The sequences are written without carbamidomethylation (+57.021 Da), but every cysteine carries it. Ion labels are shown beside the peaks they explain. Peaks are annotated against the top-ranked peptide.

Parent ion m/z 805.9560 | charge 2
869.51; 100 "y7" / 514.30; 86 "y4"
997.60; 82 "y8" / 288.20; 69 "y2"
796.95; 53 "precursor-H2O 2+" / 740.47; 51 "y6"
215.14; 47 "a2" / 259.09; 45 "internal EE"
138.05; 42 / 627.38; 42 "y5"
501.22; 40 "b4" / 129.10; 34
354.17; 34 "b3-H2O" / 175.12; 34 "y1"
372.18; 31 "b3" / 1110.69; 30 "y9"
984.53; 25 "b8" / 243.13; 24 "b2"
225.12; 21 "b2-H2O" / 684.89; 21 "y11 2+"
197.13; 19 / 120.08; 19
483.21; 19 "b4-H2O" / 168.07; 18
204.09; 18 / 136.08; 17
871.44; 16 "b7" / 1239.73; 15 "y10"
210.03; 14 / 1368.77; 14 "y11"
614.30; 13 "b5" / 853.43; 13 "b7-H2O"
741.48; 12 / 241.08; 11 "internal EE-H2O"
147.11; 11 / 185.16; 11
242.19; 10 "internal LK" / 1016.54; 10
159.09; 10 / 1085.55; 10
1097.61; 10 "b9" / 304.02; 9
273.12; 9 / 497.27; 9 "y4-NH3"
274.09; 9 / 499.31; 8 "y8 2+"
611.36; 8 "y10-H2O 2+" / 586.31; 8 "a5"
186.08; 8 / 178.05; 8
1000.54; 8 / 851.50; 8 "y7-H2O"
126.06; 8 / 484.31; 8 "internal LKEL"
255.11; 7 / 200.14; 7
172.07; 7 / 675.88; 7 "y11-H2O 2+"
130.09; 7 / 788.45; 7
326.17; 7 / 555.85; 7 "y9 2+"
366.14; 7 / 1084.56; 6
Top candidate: EIEELKELLPEIR
Match probability: 99%
Modified residues: none
Calculated mass: 1609.8927 Da
Precursor mass error: +3.0 ppm
Explained intensity: 74%
Backbone bonds with an ion: 10 of 12
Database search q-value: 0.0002
Source protein: Nuclear autoantigenic sperm protein (NASP, P49321)
Organism: Homo sapiens
Order taken from the database: E1-I2, P10-E11

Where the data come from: The material is from Homo sapiens. Recorded for this sample: material: oocyte (single cell); time: metaphase II; treatment: in vitro maturation. Proteins were subjected to digestion with trypsin. Fragmentation by HCD; spectra measured on Q Exactive HF.